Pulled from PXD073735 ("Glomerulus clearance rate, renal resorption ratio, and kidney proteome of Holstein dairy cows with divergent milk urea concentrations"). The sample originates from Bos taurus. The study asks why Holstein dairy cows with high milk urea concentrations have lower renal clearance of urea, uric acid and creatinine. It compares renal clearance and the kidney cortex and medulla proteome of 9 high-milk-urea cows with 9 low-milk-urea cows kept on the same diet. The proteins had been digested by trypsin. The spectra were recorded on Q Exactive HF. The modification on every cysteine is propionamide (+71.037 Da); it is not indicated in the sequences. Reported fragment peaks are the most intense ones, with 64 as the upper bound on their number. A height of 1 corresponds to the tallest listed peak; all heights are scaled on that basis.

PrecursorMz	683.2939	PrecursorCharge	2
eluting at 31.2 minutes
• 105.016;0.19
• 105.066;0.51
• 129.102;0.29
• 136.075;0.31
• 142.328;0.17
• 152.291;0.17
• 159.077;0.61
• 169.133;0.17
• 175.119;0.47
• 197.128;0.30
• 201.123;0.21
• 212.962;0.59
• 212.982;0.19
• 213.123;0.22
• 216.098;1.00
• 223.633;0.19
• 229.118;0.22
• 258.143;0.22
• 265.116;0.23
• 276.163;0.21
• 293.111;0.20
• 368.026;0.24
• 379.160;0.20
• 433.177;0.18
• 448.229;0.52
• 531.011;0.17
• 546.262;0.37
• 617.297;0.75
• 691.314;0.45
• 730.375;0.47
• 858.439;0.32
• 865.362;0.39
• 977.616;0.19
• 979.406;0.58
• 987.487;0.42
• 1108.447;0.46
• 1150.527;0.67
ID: SAVENCQDSWR
How sure: very high
Mods: only the fixed ones
Calculated monoisotopic mass: 1364.5779 Da
Error: -3.4 ppm
Stretches of unproven order: S1-A2, Q7-D8, S9-W10
Peak assignments:
• 105.016;0.19 [n/a]
• 105.066;0.51 [n/a]
• 129.102;0.29 [n/a]
• 136.075;0.31 [n/a]
• 142.328;0.17 [n/a]
• 152.291;0.17 [n/a]
• 159.077;0.61 [b2]
• 169.133;0.17 [n/a]
• 175.119;0.47 [y1]
• 197.128;0.30 [n/a]
• 201.123;0.21 [n/a]
• 212.962;0.59 [n/a]
• 212.982;0.19 [n/a]
• 213.123;0.22 [n/a]
• 216.098;1.00 [n/a]
• 223.633;0.19 [n/a]
• 229.118;0.22 [n/a]
• 258.143;0.22 [b3]
• 265.116;0.23 [n/a]
• 276.163;0.21 [n/a]
• 293.111;0.20 [n/a]
• 368.026;0.24 [n/a]
• 379.160;0.20 [n/a]
• 433.177;0.18 [n/a]
• 448.229;0.52 [y3]
• 531.011;0.17 [n/a]
• 546.262;0.37 [n/a]
• 617.297;0.75 [n/a]
• 691.314;0.45 [y5]
• 730.375;0.47 [n/a]
• 858.439;0.32 [n/a]
• 865.362;0.39 [y6]
• 977.616;0.19 [n/a]
• 979.406;0.58 [y7]
• 987.487;0.42 [n/a]
• 1108.447;0.46 [y8]
• 1150.527;0.67 [n/a]